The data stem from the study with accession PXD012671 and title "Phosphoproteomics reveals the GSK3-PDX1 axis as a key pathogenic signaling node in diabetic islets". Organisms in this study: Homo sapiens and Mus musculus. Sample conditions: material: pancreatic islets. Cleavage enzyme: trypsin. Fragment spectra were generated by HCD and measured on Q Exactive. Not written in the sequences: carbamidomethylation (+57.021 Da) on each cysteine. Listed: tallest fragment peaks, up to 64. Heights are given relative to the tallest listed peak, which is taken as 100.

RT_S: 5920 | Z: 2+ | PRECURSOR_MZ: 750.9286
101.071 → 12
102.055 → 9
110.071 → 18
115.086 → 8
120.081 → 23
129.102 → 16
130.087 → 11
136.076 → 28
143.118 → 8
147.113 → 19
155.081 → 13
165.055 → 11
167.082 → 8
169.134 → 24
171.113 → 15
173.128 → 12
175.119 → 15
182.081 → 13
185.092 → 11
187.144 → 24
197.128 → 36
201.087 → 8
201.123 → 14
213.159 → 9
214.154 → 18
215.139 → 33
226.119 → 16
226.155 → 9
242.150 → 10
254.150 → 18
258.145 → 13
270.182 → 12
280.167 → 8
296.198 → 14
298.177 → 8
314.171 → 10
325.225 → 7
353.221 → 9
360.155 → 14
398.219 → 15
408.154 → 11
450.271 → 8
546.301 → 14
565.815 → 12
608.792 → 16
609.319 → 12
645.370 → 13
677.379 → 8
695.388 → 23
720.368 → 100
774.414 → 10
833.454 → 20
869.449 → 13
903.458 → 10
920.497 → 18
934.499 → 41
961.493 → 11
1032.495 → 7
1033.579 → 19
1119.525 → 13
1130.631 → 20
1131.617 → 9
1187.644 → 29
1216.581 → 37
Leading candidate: LTVGPVTLPSNFQK - 0.99
Modifications: none
Molecular formula: C69H113N17O20
Theoretical neutral mass: 1499.8348 Da
Explained intensity: 52%
Bond coverage: 8 of 13
Protein's organism: Homo sapiens
Identified fragments: 101.071 -> Imm-Q, 120.081 -> Imm-F, 129.102 -> y1-H2O, 130.087 -> y1-NH3, 147.113 -> y1, 155.081 -> GP internal, 167.082 -> PS-H2O internal, 173.128 -> TV-CO internal, 185.092 -> PS internal, 187.144 -> a2, 197.128 -> b2-H2O, 201.123 -> TV internal, 215.139 -> b2, 254.150 -> VGP internal, 258.145 -> y2-NH3, 280.167 -> PVT-H2O internal, 296.198 -> b3-H2O, 298.177 -> PVT internal, 353.221 -> b4-H2O, 450.271 -> b5-H2O, 565.815 -> y10(2+), 720.368 -> y6, 833.454 -> y7, 934.499 -> y8, 1033.579 -> y9, 1130.631 -> y10, 1187.644 -> y11